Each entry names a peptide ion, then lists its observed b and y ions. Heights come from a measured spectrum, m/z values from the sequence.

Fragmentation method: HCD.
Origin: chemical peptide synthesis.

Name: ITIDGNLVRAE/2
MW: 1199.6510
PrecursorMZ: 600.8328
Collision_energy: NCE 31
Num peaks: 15
148.060 3 y1
215.139 52 b2
219.098 3 y2
375.199 15 y3
437.225 3 y8(2+)
443.250 2 b4
474.267 17 y4
493.767 42 y9(2+)
544.291 3 y10(2+)
587.351 8 y5
701.394 7 y6
758.416 24 y7
873.442 100 y8
986.527 43 y9
1087.574 16 y10

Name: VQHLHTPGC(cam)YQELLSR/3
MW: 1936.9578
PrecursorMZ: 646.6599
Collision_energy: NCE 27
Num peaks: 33
175.119 12 y1
228.134 42 b2
262.151 17 y2
308.172 8 b5(2+)
358.696 8 b6(2+)
365.193 17 b3
375.235 25 y3
435.733 4 b8(2+)
454.745 8 y7(2+)
478.277 8 b4
488.319 42 y4
515.748 21 b9(2+)
597.280 21 b10(2+)
611.798 96 y10(2+)
615.336 25 b5
617.362 54 y5
661.309 17 b11(2+)
662.322 33 y11(2+)
716.384 33 b6
725.830 17 b12(2+)
730.851 21 y12(2+)
745.420 54 y6
782.372 8 b13(2+)
787.393 12 y13(2+)
855.923 100 y14(2+)
870.458 8 b8
908.484 29 y7
1030.489 8 b9
1068.514 8 y8
1125.536 8 y9
1222.589 21 y10
1323.636 8 y11
1460.695 4 y12

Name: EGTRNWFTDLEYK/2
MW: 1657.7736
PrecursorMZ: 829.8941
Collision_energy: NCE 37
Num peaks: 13
147.113 40 y1
310.176 52 y2
439.219 3 y3
444.220 7 b4
552.303 7 y4
558.263 4 b5
667.330 3 y5
744.342 14 b6
891.411 10 b7
992.458 3 b8
1107.485 100 b9
1220.569 15 b10
1349.612 30 b11

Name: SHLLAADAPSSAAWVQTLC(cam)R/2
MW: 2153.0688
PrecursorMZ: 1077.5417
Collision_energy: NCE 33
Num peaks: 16
175.119 11 y1
225.098 99 b2
338.182 100 b3
451.266 24 b4
522.303 24 b5
593.341 7 b6
708.367 12 b7
779.405 12 b8
1033.525 9 y8
1375.679 84 y12
1446.716 56 y13
1561.743 30 y14
1632.780 31 y15
1703.817 26 y16
1816.901 19 y17
1929.985 9 y18

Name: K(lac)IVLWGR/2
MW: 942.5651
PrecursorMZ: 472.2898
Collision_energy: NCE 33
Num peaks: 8
175.119 12 y1
232.140 11 y2
314.207 14 b2
413.276 7 b3
418.220 17 y3
531.304 33 y4
630.372 100 y5
743.456 25 y6

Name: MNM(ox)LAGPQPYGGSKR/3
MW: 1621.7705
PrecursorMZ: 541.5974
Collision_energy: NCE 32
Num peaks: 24
175.119 5 y1
246.091 9 b2
252.648 2 y5(2+)
382.706 27 y7(2+)
393.126 14 b3
447.267 4 y4
495.262 9 y9(2+)
504.289 28 y5
506.210 5 b4
523.773 14 y10(2+)
559.291 14 y11(2+)
577.247 6 b5
615.833 8 y12(2+)
634.269 14 b6
667.352 17 y6
689.351 4 y13(2+)
731.321 2 b7
746.372 4 y14(2+)
764.405 100 y7
859.380 4 b8
892.464 3 y8
989.516 3 y9
1046.538 4 y10
1117.575 3 y11

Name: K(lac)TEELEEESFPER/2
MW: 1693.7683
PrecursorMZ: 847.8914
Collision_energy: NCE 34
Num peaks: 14
175.119 77 y1
302.171 46 b2
401.214 66 y3
431.214 28 b3
548.283 21 y4
560.256 24 b4
635.315 48 y5
764.357 42 y6
893.400 62 y7
1022.443 100 y8
1135.527 90 y9
1264.569 39 y10
1393.612 95 y11
1494.659 45 y12

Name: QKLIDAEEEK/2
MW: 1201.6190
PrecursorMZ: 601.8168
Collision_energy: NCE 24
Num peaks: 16
147.113 11 y1
257.161 8 b2
276.155 19 y2
335.200 7 b6(2+)
370.245 22 b3
405.198 7 y3
483.329 3 b4
534.241 4 y4
537.787 14 y9(2+)
598.356 7 b5
605.278 37 y5
720.305 74 y6
833.389 59 y7
927.478 2 b8
946.473 100 y8
1056.521 3 b9

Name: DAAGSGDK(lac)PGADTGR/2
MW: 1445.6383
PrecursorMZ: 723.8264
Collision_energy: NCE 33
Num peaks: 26
175.119 6 y1
187.071 20 b2
232.140 3 y2
258.108 7 b3
315.130 5 b4
333.188 18 y3
337.167 2 y7(2+)
402.162 3 b5
437.225 4 y8(2+)
448.215 7 y4
459.183 1 b6
519.252 3 y5
566.765 1 y11(2+)
574.210 2 b7
576.274 6 y6
595.276 2 y12(2+)
630.794 1 y13(2+)
673.326 100 y7
774.326 2 b8
873.442 21 y8
988.469 8 y9
999.438 1 b11
1045.491 22 y10
1132.523 12 y11
1189.544 16 y12
1260.582 4 y13